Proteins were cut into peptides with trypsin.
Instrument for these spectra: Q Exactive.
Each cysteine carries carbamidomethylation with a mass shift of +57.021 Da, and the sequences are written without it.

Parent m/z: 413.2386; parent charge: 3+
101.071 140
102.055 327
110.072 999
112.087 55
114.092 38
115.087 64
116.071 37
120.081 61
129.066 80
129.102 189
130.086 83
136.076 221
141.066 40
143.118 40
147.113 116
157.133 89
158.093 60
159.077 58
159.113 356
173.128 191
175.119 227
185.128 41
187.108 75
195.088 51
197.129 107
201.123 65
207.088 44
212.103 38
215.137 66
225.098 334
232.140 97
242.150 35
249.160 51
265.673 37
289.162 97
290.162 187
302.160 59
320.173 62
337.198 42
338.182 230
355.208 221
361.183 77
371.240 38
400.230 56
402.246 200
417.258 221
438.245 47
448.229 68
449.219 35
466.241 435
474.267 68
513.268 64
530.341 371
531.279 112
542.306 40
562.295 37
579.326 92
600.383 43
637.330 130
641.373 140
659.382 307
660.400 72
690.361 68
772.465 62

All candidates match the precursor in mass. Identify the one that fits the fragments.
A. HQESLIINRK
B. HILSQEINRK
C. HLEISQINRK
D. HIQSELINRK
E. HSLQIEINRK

E: HSLQIEINRK. Tally of matched b and y ions: 4 for A, 7 for B, 4 for C, 6 for D and 10 for E.

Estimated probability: 0.99
Peak identities: 101.071 immonium Q | 102.055 immonium E | 110.072 immonium H | 112.087 immonium R-17 | 129.102 y1-18 | 130.086 y1-17 | 147.113 y1 | 173.128 int. SL-28 | 201.123 int. SL | 207.088 b2-18 | 225.098 b2 | 242.150 int. LQ | 265.673 y4^2 | 320.173 b3-18 | 338.182 b3 | 400.230 y3-17 | 417.258 y3 | 438.245 a4 | 448.229 b4-18 | 449.219 b4-17 | 466.241 b4 | 530.341 y4 | 542.306 y9-17^2 | 562.295 b5-17 | 579.326 b5 | 641.373 y5-18 | 659.382 y5 | 690.361 b6-18 | 772.465 y6